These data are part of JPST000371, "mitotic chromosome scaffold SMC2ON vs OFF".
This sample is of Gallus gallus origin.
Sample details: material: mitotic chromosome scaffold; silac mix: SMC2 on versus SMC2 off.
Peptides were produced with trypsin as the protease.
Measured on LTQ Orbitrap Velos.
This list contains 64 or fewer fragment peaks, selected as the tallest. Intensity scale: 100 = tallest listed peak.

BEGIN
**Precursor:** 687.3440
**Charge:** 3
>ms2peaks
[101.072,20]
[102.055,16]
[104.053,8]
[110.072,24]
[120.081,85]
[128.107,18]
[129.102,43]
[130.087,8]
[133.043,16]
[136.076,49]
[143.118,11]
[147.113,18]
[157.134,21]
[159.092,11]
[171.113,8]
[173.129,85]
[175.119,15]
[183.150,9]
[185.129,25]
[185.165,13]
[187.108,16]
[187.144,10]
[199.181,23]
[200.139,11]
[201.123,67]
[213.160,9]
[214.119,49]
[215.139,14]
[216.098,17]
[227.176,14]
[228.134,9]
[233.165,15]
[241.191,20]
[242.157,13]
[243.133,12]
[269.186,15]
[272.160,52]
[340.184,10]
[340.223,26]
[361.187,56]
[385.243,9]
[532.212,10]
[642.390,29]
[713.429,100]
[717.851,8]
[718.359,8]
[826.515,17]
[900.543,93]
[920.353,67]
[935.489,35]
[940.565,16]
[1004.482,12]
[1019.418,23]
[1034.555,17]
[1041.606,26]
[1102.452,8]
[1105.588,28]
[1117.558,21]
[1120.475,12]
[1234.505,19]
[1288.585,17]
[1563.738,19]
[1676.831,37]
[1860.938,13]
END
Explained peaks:
242.157 y2
642.390 y6
713.429 y7
826.515 y8
940.565 y9
1041.606 y10
532.212 b5
920.353 b8
1019.418 b9
1120.475 b10
1234.505 b11
1102.452 b10-H2O
272.160 int IAS
110.072 imm H
133.043 imm C(cam)
136.076 imm Y
Likeliest peptide: SSHGYLC(cam)DVTNIASSLLSK(+8), 0.90
Modifications: carbamidomethylation on C7 and a heavy SILAC label on K19
Calculated mass: 2059.0136 Da
Precursor mass error: -1.6 ppm
Intensity explained: 30%
Organism: Gallus gallus
Neutral mass: 2059.010 Da